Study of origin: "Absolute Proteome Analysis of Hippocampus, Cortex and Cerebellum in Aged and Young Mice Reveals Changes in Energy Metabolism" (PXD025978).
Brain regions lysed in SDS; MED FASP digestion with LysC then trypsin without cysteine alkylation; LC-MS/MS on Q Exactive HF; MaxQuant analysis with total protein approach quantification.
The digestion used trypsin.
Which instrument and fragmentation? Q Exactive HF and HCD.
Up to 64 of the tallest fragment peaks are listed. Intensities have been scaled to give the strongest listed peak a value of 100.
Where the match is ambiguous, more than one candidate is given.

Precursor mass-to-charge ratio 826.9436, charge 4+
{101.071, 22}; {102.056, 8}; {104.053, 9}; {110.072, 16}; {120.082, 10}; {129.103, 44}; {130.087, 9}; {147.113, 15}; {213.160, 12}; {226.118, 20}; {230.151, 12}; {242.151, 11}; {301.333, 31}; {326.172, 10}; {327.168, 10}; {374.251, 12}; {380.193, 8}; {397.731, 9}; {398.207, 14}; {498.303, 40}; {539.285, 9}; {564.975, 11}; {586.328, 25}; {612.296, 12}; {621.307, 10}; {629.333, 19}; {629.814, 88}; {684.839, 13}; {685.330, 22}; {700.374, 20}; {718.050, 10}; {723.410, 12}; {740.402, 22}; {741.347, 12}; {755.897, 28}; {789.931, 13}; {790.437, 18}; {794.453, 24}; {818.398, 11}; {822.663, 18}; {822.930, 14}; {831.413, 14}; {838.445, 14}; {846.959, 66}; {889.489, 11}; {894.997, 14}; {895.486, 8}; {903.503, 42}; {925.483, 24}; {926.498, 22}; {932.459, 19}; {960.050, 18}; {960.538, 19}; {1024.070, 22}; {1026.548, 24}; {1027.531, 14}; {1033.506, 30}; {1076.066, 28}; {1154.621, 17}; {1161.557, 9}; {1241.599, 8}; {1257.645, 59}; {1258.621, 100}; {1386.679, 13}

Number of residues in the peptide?
It contains 29 residues.

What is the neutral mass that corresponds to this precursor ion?
3303.745 Da, which is the difference m/z − 1.00728 multiplied by 4.

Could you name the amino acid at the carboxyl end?
Lysine, i.e. K.

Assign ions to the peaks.
147.113 -> y1 | 374.251 -> y3 | 586.328 -> y5 | 700.374 -> y6 | 831.413 -> y7 | 932.459 -> y8 | 1033.506 -> y9 | 1161.557 -> y10 | 1258.621 -> y11 | 629.814 -> y11²⁺ | 1386.679 -> y12 | 1027.531 -> y18²⁺ | 1076.066 -> y19²⁺ | 498.303 -> b4 | 723.410 -> b6 | 794.453 -> b7 | 397.731 -> b7²⁺ | 925.483 -> b8 | 1026.548 -> b9 | 1154.621 -> b10 | 740.402 -> b13²⁺ | 789.931 -> b14²⁺ | 846.959 -> b15²⁺ | 564.975 -> b15³⁺ | 903.503 -> b16²⁺ | 960.050 -> b17²⁺ | 1024.070 -> b18²⁺ | 129.103 -> y1-H2O | 130.087 -> y1-NH3 | 1241.599 -> y11-NH3 | 621.307 -> y11-NH3²⁺ | 684.839 -> y12-H2O²⁺ | 685.330 -> y12-NH3²⁺ | 838.445 -> b15-NH3²⁺ | 894.997 -> b16-NH3²⁺ | 226.118 -> internal PQ | 230.151 -> internal TK | 242.151 -> internal LQ | 326.172 -> internal PEV | 327.168 -> internal PQT | 539.285 -> internal PEVVN | 101.071 -> immonium Q | 102.056 -> immonium E | 104.053 -> immonium M | 790.437 -> b14²⁺ 13C

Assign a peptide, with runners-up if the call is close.
VREIPQAMTKPEVVNILQPQTTMNPDRAK (confidence 99%)

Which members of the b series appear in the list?
b4, b6, b7, b8, b9, b10, b13, b14, b15, b16, b17 and b18.

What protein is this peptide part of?
RNA-binding protein Nova-2 (Nova2, A0A1W2P872), residues 103 to 131.

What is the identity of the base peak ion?
It is y11 at m/z 1258.621: the last 11 residues (PQTTMNPDRAK), charge 1+.

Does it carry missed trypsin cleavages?
2 altogether: after R2 and R27.